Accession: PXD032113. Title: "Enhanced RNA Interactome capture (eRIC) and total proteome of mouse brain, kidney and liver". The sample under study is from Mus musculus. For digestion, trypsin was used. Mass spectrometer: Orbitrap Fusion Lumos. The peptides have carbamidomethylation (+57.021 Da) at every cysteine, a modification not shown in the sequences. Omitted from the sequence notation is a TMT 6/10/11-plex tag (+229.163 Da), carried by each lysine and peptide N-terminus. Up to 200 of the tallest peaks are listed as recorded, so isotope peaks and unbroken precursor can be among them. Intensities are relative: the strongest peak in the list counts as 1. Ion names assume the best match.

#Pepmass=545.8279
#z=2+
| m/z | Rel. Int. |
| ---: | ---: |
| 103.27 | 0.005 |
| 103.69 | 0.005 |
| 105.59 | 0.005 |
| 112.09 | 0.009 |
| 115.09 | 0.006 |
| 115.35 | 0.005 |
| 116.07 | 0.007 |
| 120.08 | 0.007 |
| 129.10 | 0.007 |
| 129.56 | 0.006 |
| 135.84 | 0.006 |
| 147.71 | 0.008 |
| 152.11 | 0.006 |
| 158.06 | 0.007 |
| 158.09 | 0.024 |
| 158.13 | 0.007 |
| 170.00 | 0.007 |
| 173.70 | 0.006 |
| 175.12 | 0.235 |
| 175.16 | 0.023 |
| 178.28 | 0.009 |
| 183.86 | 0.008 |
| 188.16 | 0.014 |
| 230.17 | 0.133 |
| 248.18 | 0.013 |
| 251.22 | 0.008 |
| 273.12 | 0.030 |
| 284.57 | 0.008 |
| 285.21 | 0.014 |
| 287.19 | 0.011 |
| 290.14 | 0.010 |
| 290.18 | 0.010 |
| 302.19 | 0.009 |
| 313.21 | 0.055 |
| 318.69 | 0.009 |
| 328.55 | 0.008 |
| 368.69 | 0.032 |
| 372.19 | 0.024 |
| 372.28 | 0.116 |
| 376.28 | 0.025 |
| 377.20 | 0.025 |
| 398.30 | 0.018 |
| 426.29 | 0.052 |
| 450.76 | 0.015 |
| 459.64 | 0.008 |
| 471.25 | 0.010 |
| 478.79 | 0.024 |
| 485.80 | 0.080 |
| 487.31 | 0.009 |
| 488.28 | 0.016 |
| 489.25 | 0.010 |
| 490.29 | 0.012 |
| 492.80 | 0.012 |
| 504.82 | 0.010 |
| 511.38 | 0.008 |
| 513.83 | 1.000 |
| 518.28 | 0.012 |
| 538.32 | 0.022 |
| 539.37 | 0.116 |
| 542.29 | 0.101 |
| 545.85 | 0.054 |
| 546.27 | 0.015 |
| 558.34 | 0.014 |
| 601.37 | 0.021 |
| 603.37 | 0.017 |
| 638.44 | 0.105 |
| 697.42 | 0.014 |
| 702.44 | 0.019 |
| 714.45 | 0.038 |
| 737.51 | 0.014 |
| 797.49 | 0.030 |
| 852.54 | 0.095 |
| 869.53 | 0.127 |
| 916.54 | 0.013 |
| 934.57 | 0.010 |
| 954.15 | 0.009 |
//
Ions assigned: 112.09: imm(R-NH3) | 158.09: y1-NH3 | 175.12: y1 | 230.17: whole tag | 273.12: y2-NH3 | 290.14: y2 | 372.19: y3-NH3 | 377.20: b1 | 426.29: b2-CH4SO | 471.25: y4-NH3 | 488.28: y4 | 490.29: b2 | 513.83: parent-CH4SO++ | 539.37: b3-CH4SO | 601.37: y5 | 603.37: b3 | 638.44: b4-CH4SO | 697.42: y6-NH3 | 702.44: b4 | 714.45: y6 | 737.51: b5-CH4SO | 852.54: b6-CH4SO | 916.54: b6
What it could be:
* M[+15.9949]ILVVDR (confidence 99%)
Theoretical neutral mass: 1089.6419 Da | Precursor mass error: -0.6 ppm | Intensity explained: 66% | Bonds covered: 6 of 6 | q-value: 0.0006 | Source protein: Laminin subunit alpha-4 (Lama4, P97927) | Location: 1144-1150 | Organism: Mus musculus | Neutral mass: 1089.641 Da | Order not shown by the fragments: none